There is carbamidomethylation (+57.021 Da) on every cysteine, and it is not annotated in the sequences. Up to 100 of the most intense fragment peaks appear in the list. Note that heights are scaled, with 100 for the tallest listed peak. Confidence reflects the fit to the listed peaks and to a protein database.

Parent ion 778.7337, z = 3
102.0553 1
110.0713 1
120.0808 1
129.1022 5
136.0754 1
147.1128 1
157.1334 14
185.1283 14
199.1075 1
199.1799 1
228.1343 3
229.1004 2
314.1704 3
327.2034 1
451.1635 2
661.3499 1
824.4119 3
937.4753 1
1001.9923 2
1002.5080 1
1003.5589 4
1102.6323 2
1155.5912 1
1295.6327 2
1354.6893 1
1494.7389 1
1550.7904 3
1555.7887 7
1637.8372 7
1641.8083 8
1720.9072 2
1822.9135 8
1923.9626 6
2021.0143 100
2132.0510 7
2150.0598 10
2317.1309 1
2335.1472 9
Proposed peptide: ALEPTGQSGEAVKELYSQLGEK, 90%
Calculated mass: 2333.1751 Da
Precursor error: +1.8 ppm
Intensity explained: 77%
Bonds covered: 9 of 21
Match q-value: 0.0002
Observed mass: 2333.179 Da
Residues whose order the peaks leave open: A1-L2, G6-Q7, G9-L15, S17-E21
Labelled peaks:
immonium E	102.06
y1-H2O	129.10
immonium Y	136.08
y1	147.11
a2	157.13
b2	185.13
PT internal	199.11
b3	314.17
y6	661.35
y7	824.41
y14	1550.79
y15	1637.84
y17	1822.91
y18	1923.96
y19	2021.01
y20-H2O	2132.05
y20	2150.06

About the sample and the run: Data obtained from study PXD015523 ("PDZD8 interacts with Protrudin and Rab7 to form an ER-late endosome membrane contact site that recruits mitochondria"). Taxonomy: Homo sapiens. Recorded for this sample: strain: HCT116; material: cells; treatment: DSP crosslinking; extract: immunoprecipitation, on-bead tryptic digest. Digestion of the proteins employed trypsin. Note that the instrument was Q Exactive Plus. Fragment m/z values are singly charged equivalents where a charge could be assigned, and as recorded otherwise.